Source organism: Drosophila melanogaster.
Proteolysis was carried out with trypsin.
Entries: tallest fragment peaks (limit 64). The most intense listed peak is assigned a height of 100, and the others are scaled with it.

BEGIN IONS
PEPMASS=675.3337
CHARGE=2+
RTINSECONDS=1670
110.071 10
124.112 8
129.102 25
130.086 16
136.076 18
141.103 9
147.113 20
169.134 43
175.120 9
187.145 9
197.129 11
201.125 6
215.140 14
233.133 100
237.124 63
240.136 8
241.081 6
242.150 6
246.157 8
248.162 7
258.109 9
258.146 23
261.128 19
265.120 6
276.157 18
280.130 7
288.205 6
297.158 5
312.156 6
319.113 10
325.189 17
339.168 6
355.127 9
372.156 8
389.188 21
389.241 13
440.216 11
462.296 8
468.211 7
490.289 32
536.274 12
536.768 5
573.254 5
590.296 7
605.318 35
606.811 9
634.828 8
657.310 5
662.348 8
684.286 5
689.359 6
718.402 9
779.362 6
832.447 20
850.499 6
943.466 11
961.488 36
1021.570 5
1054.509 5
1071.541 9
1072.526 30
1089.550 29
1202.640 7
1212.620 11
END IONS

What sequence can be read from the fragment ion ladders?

A precursor at m/z 675.3337 with charge 2+ means a neutral mass of 1348.653 Da.

y ladder as read from the C-terminus, with water plus a proton (19.018) as the base:
y1 147.113: +128.095 = K
y2 276.157: +129.044 = E
y3 389.241: +113.084 = L/I
y4 490.289: +101.048 = T
y5 605.318: +115.029 = D
y6 718.402: +113.084 = L/I
y7 832.447: +114.045 = N
y8 961.488: +129.041 = E
y9 1089.550: +128.062 = Q
y10 1202.640: +113.090 = L/I
Remainder from the last y ion to MH+: 147.02 = M(+15.99)

b ions in order from the N-terminus, measured from a proton (1.007):
b2 261.128: +260.121 = possibly L/I + M(+15.99), or P + Y
b3 389.188: +128.060 = Q

The matching peptide is M[+15.9949]LQENIDTLEK; 1348.654 Da is its calculated mass. The steps do not tell L from I, so the letters chosen there are not shown by the ladders.

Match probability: 99%
Identified fragments:
147.113	y1
276.157	y2
389.241	y3
490.289	y4
605.318	y5
718.402	y6
832.447	y7
961.488	y8
1089.550	y9
1202.640	y10
261.128	b2
389.188	b3
129.102	y1-H2O
130.086	y1-NH3
258.146	y2-H2O
1071.541	y9-H2O
1072.526	y9-NH3
536.274	y9-H2O++
536.768	y9-NH3++
197.129	b2-CH4SO
325.189	b3-CH4SO
372.156	b3-NH3
233.133	a2
187.145	internal TL-CO
215.140	internal TL
242.150	internal LQ
258.109	internal QE